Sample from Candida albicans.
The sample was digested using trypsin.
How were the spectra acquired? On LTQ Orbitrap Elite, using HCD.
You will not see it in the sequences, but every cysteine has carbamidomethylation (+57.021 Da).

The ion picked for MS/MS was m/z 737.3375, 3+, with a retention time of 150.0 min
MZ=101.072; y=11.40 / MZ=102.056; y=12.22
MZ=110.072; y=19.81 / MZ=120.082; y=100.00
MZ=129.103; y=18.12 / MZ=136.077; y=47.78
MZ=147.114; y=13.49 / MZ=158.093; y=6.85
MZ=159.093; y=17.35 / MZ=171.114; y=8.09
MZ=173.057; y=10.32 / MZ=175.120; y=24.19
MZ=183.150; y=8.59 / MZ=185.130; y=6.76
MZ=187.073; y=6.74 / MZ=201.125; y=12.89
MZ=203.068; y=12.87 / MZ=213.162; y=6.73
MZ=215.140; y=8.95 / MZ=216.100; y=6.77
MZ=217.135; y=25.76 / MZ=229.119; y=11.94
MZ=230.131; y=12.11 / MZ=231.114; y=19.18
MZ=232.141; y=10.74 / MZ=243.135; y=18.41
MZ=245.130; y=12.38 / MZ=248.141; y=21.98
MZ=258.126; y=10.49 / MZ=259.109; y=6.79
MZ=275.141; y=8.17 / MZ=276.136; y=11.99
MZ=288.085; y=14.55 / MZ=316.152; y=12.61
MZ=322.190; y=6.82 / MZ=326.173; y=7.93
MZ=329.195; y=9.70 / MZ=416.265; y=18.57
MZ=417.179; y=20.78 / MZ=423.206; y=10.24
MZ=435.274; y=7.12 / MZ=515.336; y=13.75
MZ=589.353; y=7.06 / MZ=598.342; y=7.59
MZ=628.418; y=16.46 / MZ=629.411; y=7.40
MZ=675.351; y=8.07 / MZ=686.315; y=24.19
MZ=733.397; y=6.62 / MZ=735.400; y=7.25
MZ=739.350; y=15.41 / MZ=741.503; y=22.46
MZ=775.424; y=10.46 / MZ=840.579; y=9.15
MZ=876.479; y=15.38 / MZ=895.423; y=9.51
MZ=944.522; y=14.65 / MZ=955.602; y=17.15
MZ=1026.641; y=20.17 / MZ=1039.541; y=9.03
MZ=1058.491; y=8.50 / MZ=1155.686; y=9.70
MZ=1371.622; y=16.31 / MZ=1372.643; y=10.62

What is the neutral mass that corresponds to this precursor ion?
A neutral mass of 2208.991 Da follows from (m/z − 1.00728) × 3.

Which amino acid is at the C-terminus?
The residue is arginine (R).

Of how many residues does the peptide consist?
A total of 17 residues.

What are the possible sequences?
{"QFFPFGDPTDYCHYLFR": "secure"}

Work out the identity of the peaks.
a1+	101.072
imm. H	110.072
imm. F	120.082
imm. Y	136.077
y1-NH3+	158.093
y1+	175.120
a2+	248.141
b2-H2O+	258.126
b2-NH3+	259.109
b2+	276.136
y2+	322.190
internal PFGD	417.179
b3+	423.206
y3+	435.274
y4+	598.342
y10++	686.315
y5+	735.400
y6+	895.423
y7+	1058.491
y10+	1371.622
Likely also present: SDLEADVLLVAIGR, 2+, precursor 735.92. Ions: b2+ 203.068, y2+ 232.141, b3+ 316.152, y4+ 416.265, y5+ 515.336, y6+ 628.418, y7+ 741.503, y9+ 955.602, y10+ 1026.641, y11+ 1155.686